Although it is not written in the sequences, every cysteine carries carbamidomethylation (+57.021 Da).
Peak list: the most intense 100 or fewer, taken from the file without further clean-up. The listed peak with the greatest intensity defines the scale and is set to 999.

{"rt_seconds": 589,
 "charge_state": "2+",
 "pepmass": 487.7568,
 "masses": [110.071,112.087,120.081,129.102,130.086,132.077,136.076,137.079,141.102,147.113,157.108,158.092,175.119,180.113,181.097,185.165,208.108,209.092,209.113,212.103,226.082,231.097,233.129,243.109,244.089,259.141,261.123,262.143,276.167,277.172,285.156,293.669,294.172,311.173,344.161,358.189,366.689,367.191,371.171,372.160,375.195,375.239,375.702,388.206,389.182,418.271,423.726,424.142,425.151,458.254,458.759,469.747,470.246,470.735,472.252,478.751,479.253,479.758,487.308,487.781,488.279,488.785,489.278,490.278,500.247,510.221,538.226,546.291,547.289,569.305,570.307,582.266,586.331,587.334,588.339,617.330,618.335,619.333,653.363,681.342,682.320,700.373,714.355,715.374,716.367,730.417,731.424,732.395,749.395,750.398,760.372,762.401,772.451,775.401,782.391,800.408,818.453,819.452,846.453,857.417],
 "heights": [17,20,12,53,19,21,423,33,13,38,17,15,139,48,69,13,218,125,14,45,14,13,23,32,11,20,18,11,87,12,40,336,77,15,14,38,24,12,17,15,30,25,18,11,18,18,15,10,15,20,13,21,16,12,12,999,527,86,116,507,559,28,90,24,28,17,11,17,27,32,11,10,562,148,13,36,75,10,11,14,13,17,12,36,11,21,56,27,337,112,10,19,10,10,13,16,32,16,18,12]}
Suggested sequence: QPYPNVTR
Confidence: 0.99
Formula: C43H67N13O13; Calculated mass: 973.4981 Da; Precursor error: +0.9 ppm; Matched intensity: 66%; Cleavages seen: 6 of 7; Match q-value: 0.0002; Measured neutral mass: 973.499 Da; Order taken from the database: P4-N5
Annotation: R-NH3 immonium 112.087; Y immonium 136.076; Y immonium iso1 137.079; y1-H2O 157.108; y1-NH3 158.092; y1 175.119; b2-H2O 208.108; b2-NH3 209.092; b2-H2O iso1 209.113; int. PN 212.103; int. PY-CO 233.129; y2-NH3 259.141; int. PY 261.123; y2 276.167; y2 iso1 277.172; y5-NH3²⁺ 285.156; y5²⁺ 293.669; y5²⁺ iso1 294.172; int. PNV 311.173; y6-NH3²⁺ 366.689; y6-NH3²⁺ iso1 367.191; b3-H2O 371.171; b3-NH3 372.160; y3 375.239; b3 389.182; y7²⁺ 423.726; y4-NH3 472.252; prec-H2O²⁺ 478.751; prec-H2O²⁺ iso1 479.253; prec-H2O²⁺ iso2 479.758; y5-NH3 569.305; y5-NH3 iso1 570.307; b5-H2O 582.266; y5 586.331; y5 iso1 587.334; y5 iso2 588.339; b6-H2O 681.342; b6-NH3 682.320; y6 749.395; y6 iso1 750.398; b7-H2O 782.391; y7 846.453

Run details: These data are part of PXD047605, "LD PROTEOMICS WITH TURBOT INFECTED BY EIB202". This sample is of Scophthalmus maximus origin. Conditions of this sample: material: liver lipid droplets; time: 48 hours post-injection; treatment: PBS injection (control). The protease here was trypsin. Setup: Q Exactive HF, HCD.